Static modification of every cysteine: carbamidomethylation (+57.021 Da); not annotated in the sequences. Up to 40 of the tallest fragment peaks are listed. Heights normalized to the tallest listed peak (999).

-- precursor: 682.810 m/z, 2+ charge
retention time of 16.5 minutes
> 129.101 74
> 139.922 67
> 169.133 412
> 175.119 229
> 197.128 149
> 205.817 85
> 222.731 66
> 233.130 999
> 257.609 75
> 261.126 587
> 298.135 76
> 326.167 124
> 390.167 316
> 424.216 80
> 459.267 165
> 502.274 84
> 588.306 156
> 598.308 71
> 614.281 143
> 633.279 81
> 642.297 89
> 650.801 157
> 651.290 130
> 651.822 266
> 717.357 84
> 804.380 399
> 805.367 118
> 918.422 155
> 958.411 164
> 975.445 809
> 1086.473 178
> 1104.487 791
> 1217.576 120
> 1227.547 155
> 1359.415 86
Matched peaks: 175.119 [y1], 197.128 [b2-CH4SO], 233.130 [a2], 261.126 [b2], 390.167 [b3], 459.267 [y4], 588.306 [y5], 717.357 [y6], 804.380 [y7], 918.422 [y8], 958.411 [y9-NH3], 975.445 [y9], 1086.473 [y10-H2O], 1104.487 [y10], 1217.576 [y11]
Top candidate: M(ox)LEGNSEENGLR (0.99)
Modified residues: oxidation on M1
Elemental formula: C53H89N17O23S
Theoretical neutral mass: 1363.6038 Da
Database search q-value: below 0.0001
Species: Caenorhabditis elegans
Precursor neutral mass: 1363.605 Da
Order taken from the database: N9-L11

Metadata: Source organism: Caenorhabditis elegans. The sample: material: embryos; treatment: heat stress (26 °C); extract: GFP-Trap immunoprecipitation. The proteins had been digested by trypsin. Spectra were recorded on Orbitrap Exploris 480 using HCD fragmentation.